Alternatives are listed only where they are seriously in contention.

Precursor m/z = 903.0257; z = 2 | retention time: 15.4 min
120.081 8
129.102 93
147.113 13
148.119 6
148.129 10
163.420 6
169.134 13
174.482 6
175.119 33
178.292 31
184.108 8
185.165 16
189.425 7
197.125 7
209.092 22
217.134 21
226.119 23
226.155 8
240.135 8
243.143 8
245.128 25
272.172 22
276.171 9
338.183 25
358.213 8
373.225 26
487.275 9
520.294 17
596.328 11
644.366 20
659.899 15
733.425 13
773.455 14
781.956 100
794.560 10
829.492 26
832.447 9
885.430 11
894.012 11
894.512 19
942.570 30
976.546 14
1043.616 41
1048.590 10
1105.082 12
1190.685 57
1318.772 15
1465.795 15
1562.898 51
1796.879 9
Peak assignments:
175.119,y1
644.366,y5
829.492,y7
942.570,y8
1043.616,y9
1190.685,y10
1318.772,y11
659.899,y11 2+
733.425,y12 2+
1562.898,y13
781.956,y13 2+
243.143,b2
487.275,b4
976.546,b8
773.455,y13-NH3 2+
226.119,b2-NH3
894.012,precursor-H2O 2+
894.512,precursor-NH3 2+
217.134,int. PF-CO
226.155,int. KP
245.128,int. PF
276.171,int. FK
373.225,int. KPF
520.294,int. PFKF
120.081,F immonium
Suggested sequence: NKPFKFTLGKQEVIR
Match confidence: 99%
Theoretical neutral mass: 1804.0359 Da
Mass error: +0.5 ppm
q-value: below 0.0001
Protein: Peptidyl-prolyl cis-trans isomerase FKBP1A (Fkbp1a, P26883)
Location: 44-58
Organism: Mus musculus
Residues whose order the peaks leave open: N1-K2, G9-K10, Q11-I14

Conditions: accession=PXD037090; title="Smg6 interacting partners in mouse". Origin (species): Mus musculus. Sample details: material: chromatoid body from testis; genotype: control (Smg6 floxed, Ngn3-Cre negative); extract: DDX4 immunoprecipitation (chromatoid body isolation). Enzymatic digestion was performed using trypsin. These are HCD spectra acquired on LTQ Orbitrap Elite.